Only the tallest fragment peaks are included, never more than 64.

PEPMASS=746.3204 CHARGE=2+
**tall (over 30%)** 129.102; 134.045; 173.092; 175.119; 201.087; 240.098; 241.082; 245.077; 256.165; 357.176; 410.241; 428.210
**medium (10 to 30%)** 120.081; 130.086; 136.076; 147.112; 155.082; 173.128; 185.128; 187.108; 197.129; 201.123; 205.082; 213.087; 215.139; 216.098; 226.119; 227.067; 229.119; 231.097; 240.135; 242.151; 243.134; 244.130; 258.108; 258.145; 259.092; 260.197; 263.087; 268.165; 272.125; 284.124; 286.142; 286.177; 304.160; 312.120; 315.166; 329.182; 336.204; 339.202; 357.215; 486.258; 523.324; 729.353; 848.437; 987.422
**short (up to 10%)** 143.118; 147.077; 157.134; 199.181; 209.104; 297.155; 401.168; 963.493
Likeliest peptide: AEAEKAEEELEED - 0.99
Elemental formula: C60H94N14O30 | Precursor error: +0.1 ppm | Matched intensity: 22% | Bond coverage: 6 of 12 | Species: Mus musculus | Observed mass: 1490.626 Da | Peptide ends: one end was not made by the enzyme | Order not shown by the fragments: A1-E2, K5-E9, L10-E11
Peak annotations: 245.077 is y(2)-H2O | 173.092 is a(2) | 134.045 is y(1) | 201.087 is b(2) | 329.182 is internal AEK | 987.422 is b(9) | 272.125 is b(3) | 244.130 is a(3) | 263.087 is y(2) | 401.168 is b(4)

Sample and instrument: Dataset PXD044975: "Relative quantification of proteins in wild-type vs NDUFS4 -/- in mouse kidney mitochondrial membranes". The biological source of the sample is Mus musculus. Kidney mitochondrial membranes (20 µg) digested with trypsin in 0.5% deoxycholate for 48 h; deoxycholate removed by ethyl acetate extraction; nano C18 reverse-phase LC, 84 min gradient; Q Exactive Plus, HCD top-10 DDA, label-free. Sample conditions: material: kidney mitochondrial membranes; genotype: Ndufs4 knockout (-/-); health: Leigh syndrome model; time: age 4-5 weeks. The peptides result from digestion with trypsin. Fragmentation: HCD.